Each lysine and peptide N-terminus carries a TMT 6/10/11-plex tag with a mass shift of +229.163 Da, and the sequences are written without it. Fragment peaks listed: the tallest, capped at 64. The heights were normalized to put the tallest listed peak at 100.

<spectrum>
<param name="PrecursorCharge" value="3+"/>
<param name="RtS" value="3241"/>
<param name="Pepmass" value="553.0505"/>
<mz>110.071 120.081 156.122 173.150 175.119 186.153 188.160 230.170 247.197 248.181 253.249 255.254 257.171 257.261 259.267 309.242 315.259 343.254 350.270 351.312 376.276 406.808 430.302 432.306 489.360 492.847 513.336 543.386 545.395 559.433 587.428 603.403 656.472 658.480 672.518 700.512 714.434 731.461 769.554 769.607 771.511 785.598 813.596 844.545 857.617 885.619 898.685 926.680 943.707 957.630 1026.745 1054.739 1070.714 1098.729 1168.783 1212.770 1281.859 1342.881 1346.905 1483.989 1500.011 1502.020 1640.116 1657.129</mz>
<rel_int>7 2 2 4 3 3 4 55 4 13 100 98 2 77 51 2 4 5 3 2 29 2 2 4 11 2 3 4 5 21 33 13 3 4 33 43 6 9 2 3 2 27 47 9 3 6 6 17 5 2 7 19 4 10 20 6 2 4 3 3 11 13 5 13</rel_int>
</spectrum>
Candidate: KLLLQNLK
Est. probability: 99%
Mods: only the fixed ones | Calculated monoisotopic mass: 1656.1270 Da | Precursor error: +1.6 ppm | Neutral mass: 1656.130 Da
What each peak is: 230.170 cleaved tag | 376.276 y1+ | 489.360 y2+ | 559.433 a1+ | 587.428 b1+ | 603.403 y3+ | 672.518 a2+ | 700.512 b2+ | 714.434 y4-NH3+ | 731.461 y4+ | 785.598 a3+ | 813.596 b3+ | 844.545 y5+ | 898.685 a4+ | 926.680 b4+ | 957.630 y6+ | 1026.745 a5+ | 1054.739 b5+ | 1070.714 y7+ | 1168.783 b6+ | 1281.859 b7+ | 1657.129 prec+

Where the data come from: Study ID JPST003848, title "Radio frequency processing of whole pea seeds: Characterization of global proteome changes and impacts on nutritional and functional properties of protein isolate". The sample comes from Lathyrus oleraceus subsp. oleraceus. Recorded for this sample: material: seed protein isolate. Digest: trypsin. The instrument used was Q Exactive.